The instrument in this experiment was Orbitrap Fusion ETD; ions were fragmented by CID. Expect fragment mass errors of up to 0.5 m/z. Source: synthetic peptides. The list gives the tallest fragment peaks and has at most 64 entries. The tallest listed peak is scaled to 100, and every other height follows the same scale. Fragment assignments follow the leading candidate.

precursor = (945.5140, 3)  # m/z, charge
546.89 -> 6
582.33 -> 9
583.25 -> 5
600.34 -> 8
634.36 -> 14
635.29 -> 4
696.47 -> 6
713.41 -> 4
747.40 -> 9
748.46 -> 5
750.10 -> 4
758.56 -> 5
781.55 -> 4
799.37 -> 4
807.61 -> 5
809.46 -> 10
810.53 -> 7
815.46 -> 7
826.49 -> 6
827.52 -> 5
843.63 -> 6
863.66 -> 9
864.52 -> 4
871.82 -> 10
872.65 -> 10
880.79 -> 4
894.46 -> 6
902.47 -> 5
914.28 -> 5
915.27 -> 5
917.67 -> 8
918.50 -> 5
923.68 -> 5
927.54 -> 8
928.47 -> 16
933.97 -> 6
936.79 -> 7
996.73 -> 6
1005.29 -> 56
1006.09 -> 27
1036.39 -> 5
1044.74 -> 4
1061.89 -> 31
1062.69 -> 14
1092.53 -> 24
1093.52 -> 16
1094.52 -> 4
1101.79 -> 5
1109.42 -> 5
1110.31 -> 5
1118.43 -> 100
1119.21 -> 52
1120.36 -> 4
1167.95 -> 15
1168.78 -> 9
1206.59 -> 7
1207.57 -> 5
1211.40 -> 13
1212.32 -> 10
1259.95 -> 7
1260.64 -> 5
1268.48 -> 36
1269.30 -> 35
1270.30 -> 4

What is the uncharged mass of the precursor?
Applying (m/z − 1.00728) × 3 yields 2833.520 Da.

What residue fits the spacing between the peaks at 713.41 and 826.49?
The difference is 113.08, which corresponds to leucine or isoleucine (L/I), residue mass 113.08.

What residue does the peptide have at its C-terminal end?
Lysine, K.

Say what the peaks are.
- y6, 634.36
- y7 +L, 747.40
- y8 +F, 894.46
- y10 +PT, 1092.53
- y11 +N, 1206.59
- y15 2+, 843.63
- y18 2+ +PLL, 1005.29
- y19 2+ +L, 1061.89
- y20 2+ +L, 1118.43
- y21 2+ +V, 1167.95
- y22 2+ +S, 1211.40
- y23 2+ +N, 1268.48
- b5, 600.34
- b6 +L, 713.41
- b7 +L, 826.49
- b8 +P, 923.68
- b13 2+, 758.56
- b15 2+ +LN, 871.82
- b18 2+ +PTF, 1044.74
- b5-H2O, 582.33
- b7-NH3, 809.46
- y6 isotope, 635.29
- y7 isotope, 748.46
- b7-NH3 isotope, 810.53
- y10 isotope, 1093.52
- y11 isotope, 1207.57

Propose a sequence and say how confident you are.
WLNSVLLPLLHNDLNPTFLPESSSK
How sure: very likely
Runners-up: none found

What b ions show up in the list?
b5, b6, b7, b8, b13, b15 and b18.

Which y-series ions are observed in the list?
y6, y7, y8, y10, y11, y15, y18, y19, y20, y21, y22 and y23.

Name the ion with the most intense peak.
The ion y20 2+ accounts for m/z 1118.43: the last 20 residues (LLPLLHNDLNPTFLPESSSK), charge 2+.